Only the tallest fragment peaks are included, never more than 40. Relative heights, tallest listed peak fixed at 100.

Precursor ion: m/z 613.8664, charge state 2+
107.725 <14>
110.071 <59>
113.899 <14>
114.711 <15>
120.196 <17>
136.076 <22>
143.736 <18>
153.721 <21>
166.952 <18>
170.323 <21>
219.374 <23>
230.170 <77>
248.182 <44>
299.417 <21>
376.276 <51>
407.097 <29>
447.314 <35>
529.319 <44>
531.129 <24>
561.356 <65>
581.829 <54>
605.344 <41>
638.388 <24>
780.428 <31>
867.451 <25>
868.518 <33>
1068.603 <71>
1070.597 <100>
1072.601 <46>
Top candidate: [+229.1629]-EGLHNAK[+229.1629]
Reliability: firm, 99%
Not ruled out: nothing close
Calculated mass: 1225.7185 Da
Error: -0.2 ppm
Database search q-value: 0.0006
Taxon: Felis catus
Observed mass: 1225.718 Da
Order not shown by the fragments: G2-L3
Peak annotations: y1 376.28; y2 447.31; y3 561.36; y6 868.52; b3 529.32; b5 780.43; H immonium 110.07; tag ion 230.17

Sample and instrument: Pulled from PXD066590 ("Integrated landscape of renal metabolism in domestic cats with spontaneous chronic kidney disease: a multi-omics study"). Sample: Felis catus. Experimental condition: material: kidney medulla. Proteolytic enzyme: trypsin. The measurements were made on Orbitrap Fusion Lumos.